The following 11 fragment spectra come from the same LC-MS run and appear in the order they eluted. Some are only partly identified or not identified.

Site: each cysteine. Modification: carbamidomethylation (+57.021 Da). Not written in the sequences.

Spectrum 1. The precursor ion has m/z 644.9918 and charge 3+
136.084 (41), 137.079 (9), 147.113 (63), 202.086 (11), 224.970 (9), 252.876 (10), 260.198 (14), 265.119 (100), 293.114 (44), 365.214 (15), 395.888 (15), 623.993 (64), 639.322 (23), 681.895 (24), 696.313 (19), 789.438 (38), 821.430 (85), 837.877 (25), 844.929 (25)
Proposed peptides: no confident match
Observed mass: 1931.954 Da

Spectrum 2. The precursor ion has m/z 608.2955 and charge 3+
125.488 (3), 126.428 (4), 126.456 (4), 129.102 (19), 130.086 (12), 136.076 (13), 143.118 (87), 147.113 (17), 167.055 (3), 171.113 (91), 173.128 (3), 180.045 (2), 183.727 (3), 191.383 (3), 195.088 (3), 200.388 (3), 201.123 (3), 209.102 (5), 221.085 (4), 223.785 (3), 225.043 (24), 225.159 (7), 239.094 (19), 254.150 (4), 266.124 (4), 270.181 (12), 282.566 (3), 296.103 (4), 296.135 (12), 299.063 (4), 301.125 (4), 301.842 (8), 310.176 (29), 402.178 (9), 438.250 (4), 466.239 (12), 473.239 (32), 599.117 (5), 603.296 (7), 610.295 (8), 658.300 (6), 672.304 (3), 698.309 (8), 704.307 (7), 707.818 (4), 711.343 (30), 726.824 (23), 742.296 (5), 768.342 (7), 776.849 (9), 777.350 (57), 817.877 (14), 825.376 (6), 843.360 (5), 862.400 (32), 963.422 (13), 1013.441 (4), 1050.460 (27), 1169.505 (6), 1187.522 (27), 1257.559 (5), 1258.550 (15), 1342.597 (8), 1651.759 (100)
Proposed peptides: no peptide assigned
Observed mass: 1821.865 Da

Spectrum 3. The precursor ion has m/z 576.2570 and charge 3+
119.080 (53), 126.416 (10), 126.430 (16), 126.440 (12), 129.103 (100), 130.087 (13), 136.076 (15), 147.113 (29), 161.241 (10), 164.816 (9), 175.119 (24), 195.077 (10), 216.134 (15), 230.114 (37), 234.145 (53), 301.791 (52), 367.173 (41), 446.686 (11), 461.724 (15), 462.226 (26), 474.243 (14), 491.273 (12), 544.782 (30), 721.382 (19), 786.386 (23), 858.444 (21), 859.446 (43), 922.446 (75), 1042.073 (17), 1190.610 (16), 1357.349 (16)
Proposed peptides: no confident match
Observed mass: 1725.749 Da

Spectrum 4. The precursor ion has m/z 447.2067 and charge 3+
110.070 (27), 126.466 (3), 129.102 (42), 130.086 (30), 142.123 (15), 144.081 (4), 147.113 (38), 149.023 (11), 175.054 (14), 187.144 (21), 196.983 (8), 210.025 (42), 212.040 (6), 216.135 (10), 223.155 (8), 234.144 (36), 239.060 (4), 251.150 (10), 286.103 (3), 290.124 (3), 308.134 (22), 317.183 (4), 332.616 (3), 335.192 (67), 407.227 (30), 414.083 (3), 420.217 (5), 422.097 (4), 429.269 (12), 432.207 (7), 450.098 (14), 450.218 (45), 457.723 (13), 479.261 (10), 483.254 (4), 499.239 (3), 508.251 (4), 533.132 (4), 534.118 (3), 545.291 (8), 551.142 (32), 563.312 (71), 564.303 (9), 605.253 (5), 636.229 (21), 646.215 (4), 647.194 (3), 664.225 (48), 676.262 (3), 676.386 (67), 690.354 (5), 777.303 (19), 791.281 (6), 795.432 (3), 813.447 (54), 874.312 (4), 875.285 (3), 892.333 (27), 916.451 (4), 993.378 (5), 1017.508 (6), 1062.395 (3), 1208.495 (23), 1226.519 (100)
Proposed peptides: unassigned
Observed mass: 1338.598 Da

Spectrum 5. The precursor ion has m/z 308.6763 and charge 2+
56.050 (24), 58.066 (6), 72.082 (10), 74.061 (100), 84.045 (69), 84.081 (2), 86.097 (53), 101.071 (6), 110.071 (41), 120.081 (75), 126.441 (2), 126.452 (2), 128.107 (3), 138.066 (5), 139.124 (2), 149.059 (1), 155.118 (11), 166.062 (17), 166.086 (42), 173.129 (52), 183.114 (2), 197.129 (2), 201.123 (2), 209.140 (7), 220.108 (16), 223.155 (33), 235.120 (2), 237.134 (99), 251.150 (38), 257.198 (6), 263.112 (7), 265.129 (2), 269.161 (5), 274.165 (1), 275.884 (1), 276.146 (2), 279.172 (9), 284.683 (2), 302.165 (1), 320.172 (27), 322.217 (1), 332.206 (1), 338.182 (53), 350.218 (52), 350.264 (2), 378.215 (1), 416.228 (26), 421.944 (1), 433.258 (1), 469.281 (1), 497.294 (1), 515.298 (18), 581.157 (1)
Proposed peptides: unidentified
Observed mass: 615.338 Da

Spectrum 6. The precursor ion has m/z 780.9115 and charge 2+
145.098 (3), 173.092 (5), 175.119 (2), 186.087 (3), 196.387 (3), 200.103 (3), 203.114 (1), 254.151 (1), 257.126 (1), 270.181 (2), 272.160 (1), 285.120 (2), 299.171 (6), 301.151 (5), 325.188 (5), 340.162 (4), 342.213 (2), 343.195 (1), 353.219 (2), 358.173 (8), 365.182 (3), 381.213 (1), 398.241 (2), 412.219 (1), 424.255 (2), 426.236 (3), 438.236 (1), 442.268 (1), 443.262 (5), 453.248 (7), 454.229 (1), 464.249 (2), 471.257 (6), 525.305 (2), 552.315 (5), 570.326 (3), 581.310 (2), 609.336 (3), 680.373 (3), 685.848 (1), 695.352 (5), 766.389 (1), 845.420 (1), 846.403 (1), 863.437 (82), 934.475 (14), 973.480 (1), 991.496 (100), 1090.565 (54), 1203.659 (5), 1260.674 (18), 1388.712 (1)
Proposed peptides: no confident match
Observed mass: 1559.808 Da

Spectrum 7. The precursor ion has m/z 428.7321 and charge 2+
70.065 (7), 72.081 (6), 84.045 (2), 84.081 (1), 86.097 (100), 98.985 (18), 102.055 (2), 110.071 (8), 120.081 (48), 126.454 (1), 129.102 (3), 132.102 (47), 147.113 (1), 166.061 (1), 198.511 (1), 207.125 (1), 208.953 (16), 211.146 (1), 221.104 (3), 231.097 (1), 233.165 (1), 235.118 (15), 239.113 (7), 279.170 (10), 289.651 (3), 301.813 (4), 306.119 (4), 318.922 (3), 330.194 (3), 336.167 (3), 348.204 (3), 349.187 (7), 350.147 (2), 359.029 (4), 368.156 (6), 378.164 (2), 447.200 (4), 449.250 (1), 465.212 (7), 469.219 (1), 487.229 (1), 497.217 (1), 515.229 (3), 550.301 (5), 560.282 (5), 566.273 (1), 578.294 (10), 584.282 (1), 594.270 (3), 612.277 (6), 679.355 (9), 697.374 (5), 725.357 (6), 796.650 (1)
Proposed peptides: unidentified
Observed mass: 855.450 Da

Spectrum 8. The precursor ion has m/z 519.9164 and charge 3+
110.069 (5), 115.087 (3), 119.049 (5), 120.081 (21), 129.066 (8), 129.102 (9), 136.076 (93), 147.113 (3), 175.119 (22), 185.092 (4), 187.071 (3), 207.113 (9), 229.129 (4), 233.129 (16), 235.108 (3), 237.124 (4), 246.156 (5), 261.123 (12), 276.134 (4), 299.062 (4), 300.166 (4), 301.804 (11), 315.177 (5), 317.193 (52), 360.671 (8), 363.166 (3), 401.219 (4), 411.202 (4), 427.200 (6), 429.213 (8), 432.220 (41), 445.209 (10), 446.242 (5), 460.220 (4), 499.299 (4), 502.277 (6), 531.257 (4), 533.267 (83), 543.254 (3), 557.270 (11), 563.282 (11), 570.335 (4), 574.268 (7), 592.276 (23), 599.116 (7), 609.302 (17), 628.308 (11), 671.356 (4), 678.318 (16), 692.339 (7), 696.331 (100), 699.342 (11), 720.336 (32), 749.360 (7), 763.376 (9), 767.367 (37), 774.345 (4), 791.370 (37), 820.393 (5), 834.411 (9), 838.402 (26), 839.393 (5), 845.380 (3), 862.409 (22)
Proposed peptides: no confident match
Observed mass: 1556.727 Da

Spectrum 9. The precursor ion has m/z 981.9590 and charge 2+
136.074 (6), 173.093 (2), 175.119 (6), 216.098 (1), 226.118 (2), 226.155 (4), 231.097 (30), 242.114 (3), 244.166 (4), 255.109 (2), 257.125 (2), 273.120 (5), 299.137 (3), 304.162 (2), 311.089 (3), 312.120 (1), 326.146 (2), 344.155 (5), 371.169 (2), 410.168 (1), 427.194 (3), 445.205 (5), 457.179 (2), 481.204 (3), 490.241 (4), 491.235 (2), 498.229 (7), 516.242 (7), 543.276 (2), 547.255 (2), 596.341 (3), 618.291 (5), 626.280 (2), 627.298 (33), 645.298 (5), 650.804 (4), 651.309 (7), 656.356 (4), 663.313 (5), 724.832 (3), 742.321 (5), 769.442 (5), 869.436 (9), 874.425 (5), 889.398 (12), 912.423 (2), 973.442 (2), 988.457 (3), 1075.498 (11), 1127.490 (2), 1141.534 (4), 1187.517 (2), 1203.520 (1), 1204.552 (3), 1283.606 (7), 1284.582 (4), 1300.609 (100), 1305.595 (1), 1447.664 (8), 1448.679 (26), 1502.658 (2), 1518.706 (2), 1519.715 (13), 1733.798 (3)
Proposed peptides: unidentified
Observed mass: 1961.903 Da

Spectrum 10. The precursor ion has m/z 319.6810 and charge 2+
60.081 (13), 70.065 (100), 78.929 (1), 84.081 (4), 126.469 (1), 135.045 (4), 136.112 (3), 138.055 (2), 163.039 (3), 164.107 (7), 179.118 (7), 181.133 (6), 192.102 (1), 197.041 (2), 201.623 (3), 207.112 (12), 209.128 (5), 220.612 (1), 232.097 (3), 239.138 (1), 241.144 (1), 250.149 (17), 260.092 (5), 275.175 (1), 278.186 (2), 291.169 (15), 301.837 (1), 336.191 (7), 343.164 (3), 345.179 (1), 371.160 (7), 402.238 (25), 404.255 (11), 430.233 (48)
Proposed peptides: not identified
Observed mass: 637.347 Da

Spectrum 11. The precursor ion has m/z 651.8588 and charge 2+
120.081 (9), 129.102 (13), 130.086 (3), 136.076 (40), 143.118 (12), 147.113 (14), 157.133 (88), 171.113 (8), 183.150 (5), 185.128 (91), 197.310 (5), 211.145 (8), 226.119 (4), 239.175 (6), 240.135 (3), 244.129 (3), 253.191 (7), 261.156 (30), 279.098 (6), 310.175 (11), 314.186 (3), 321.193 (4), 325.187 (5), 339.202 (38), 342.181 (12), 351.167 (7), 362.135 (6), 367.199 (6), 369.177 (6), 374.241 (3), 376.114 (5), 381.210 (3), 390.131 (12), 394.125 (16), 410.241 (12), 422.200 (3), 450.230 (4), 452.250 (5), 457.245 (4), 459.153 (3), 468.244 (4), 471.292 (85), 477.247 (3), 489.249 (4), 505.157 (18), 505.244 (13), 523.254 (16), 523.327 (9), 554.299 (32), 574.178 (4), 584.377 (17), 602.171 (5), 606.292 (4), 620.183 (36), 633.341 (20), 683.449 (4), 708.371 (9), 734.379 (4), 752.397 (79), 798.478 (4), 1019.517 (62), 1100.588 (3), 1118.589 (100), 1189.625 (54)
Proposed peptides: no confident match
Observed mass: 1301.703 Da

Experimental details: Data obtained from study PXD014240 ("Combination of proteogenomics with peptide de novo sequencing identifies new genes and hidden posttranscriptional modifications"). The sample under study is from Sordaria macrospora. Peptides were generated by digestion with trypsin.